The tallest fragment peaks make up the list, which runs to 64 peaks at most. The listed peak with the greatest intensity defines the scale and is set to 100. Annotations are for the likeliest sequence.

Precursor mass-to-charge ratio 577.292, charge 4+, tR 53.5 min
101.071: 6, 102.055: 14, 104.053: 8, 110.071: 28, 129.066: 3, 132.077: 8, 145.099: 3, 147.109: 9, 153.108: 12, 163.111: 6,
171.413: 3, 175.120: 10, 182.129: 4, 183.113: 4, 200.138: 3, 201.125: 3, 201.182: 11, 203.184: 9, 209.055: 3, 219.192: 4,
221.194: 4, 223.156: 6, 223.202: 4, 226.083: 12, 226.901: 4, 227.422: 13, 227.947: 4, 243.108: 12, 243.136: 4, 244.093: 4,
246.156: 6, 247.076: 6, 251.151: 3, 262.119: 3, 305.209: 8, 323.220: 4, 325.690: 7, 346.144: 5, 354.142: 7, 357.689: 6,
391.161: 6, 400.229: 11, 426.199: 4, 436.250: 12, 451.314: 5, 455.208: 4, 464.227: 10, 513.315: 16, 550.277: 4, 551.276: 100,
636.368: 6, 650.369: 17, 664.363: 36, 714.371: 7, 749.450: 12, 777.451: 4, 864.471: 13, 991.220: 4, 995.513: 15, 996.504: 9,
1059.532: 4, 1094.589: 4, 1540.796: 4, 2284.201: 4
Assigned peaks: 101.071 is immonium Q | 102.055 is immonium E | 104.053 is immonium M | 110.071 is immonium H | 175.120 is y1 | 246.156 is y2 | 305.209 is whole tag | 325.690 is y6-64^2 | 346.144 is internal VMD | 357.689 is y6^2 | 400.229 is y4-64 | 436.250 is b1 | 464.227 is y4 | 513.315 is y5-64 | 551.276 is b2 | 636.368 is a3 | 650.369 is y6-64 | 664.363 is b3 | 714.371 is y6 | 749.450 is a4 | 777.451 is b4 | 864.471 is y8-64 | 995.513 is y9-64
Hits:
1) [iTRAQ8plex]-MDILENQVMDVHLAM[Oxidation]AR (confidence 99%)
Molecular formula: C90[13C]7H164N27[15N]O30S3 | Share of listed intensity explained: 61% | Backbone bonds with an ion: 8 of 16 | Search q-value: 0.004 | Neutral mass: 2305.139 Da | Order not fixed by the main ion series: E5-V11, H12-L13, A14-M15

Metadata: The sample derives from Capra hircus. Conditions of this sample: strain: Anhui white goat; material: ovary; itraq mix: prepubertal and pubertal ovaries. Digestion protease: trypsin. Spectra were acquired on Q Exactive HF.